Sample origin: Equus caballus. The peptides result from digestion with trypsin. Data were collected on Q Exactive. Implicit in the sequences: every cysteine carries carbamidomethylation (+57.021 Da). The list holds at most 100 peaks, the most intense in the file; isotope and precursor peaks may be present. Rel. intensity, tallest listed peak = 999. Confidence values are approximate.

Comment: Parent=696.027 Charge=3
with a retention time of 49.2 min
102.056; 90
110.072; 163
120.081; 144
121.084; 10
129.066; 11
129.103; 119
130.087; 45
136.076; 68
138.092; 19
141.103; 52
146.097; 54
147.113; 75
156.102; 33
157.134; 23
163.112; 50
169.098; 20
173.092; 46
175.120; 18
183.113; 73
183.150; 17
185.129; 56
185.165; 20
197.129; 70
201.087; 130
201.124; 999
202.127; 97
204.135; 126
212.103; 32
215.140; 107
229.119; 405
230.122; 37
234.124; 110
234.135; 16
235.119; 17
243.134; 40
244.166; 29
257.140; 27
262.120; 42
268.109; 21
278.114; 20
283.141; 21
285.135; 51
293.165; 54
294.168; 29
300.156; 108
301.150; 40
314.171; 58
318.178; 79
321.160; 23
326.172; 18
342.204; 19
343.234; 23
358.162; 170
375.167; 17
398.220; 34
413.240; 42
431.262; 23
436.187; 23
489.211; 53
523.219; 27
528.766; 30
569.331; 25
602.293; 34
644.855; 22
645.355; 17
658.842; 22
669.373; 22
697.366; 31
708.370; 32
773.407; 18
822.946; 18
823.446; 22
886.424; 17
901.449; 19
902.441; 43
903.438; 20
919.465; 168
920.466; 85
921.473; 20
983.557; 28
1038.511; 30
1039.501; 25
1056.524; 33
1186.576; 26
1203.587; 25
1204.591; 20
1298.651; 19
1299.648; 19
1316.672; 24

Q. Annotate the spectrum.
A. y1 147.113, y2 204.135, y3 318.178, y4 431.262, y6 708.370, y8 919.465, y9 1056.524, y9^2 528.766, y10 1203.587, y11 1316.672, y11^2 658.842, b2 229.119, b3 358.162, y1-18 129.103, y1-17 130.087, y3-17 301.150, y8-17 902.441, y9-17 1039.501, y10-17 1186.576, y11-17 1299.648, a2 201.124, int IA-28 157.134, int AE-28 173.092, int IA 185.129, int AE 201.087, int PN 212.103, int LE-28 215.140, int HP 235.119, int LE 243.134, int FH-28 257.140, int NY 278.114, int FH 285.135, int AEV 300.156, int EIA 314.171, int EVL 342.204, int PNY 375.167, int LFH 398.220, int IAEV 413.240, int PNYN 489.211, int PNYNI 602.293, immonium E 102.056, immonium H 110.072, immonium F 120.081, immonium Y 136.076, immonium F M+1 121.084, a2 M+1 202.127, b2 M+1 230.122, y8-17 M+1 903.438, y8 M+1 920.466, y8 M+2 921.473, y10 M+1 1204.591

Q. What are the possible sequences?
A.
  DLEIAEVLFHPNYNINGK [high, 99%]

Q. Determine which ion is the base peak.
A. The peak at m/z 201.124 comes from a2, that is, the first 2 residues (DL), charge 1+, minus CO.

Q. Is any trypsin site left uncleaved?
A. None present.

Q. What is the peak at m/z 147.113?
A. The ion y1 accounts for m/z 147.113: the last residue (K), charge 1+.